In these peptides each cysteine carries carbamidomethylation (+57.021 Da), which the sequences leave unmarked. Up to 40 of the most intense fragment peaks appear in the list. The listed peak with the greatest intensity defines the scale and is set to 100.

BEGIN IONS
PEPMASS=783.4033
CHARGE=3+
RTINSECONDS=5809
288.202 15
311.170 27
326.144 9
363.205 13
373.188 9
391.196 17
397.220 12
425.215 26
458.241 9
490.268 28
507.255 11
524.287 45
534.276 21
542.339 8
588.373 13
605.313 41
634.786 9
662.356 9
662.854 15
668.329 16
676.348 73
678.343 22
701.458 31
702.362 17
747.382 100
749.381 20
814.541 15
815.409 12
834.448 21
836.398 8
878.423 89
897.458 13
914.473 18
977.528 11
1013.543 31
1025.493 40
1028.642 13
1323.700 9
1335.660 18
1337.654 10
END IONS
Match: GIGYVPNNVVPNVFMAAAMDLR
Assignment confidence: confident
Alternative assignments: none in contention
Formula: C105H166N28O29S2 | Precursor mass error: +2.7 ppm | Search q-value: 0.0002 | Specificity: one end was not made by the enzyme
Ion assignments:
y2 288.202
VPN internal 311.170
PNN internal 326.144
a4 363.205
b4-H2O 373.188
b4 391.196
VPNN internal 425.215
PNVF internal 458.241
b5 490.268
PNNVV internal 524.287
y4 534.276
y5 605.313
y12^2+ 668.329
y6 676.348
y7 747.382
b8 815.409
y8 878.423
b9-NH3 897.458
b9 914.473
b10 1013.543
y9 1025.493
b13 1323.700
y12 1335.660

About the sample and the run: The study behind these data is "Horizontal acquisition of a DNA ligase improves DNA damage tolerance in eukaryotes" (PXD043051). Sample: Adineta vaga. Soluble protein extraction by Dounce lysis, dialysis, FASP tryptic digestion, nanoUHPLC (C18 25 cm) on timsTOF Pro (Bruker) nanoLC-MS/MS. Sample details: material: whole animal soluble protein extract. Proteolytic enzyme: trypsin. The spectra were recorded on timsTOF Pro.